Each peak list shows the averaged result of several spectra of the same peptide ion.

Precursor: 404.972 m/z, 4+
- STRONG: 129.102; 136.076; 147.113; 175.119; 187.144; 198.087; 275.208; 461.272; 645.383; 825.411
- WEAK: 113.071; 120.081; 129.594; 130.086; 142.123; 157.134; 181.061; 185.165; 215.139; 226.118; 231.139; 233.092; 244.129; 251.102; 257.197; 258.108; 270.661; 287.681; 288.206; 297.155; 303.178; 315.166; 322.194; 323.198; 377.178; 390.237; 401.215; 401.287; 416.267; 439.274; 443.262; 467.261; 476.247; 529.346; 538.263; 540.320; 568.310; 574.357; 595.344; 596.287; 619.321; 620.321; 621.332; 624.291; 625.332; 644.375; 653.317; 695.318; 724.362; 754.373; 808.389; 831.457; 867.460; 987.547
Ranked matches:
#1 ITLNM(+57.02)GVGEAIADKK (prob. 0.80)
#2 (+57.02)-ITLNMGVGEAIADKK (prob. 0.15)
Same sequence; the site is what is uncertain.
Source protein: Large ribosomal subunit protein uL5 (rplE, P62399); Organism: Escherichia coli
Annotated peaks for the leading candidate: y1 147.113 | y2 275.208 | y3 390.237 | y4 461.272 | y4++ 231.139 | y5 574.357 | y5++ 287.681 | y6++ 323.198 | y8 831.457 | y10 987.547 | b2 215.139 | y1-H2O 129.102 | y1-NH3 130.086 | y2-H2O 257.197 | y2-NH3++ 129.594 | y4-H2O 443.262 | a2 187.144 | int DK 244.129 | int GEA 258.108 | int ADK 315.166

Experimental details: The sample material stems from Escherichia coli. Fragmentation mode: HCD.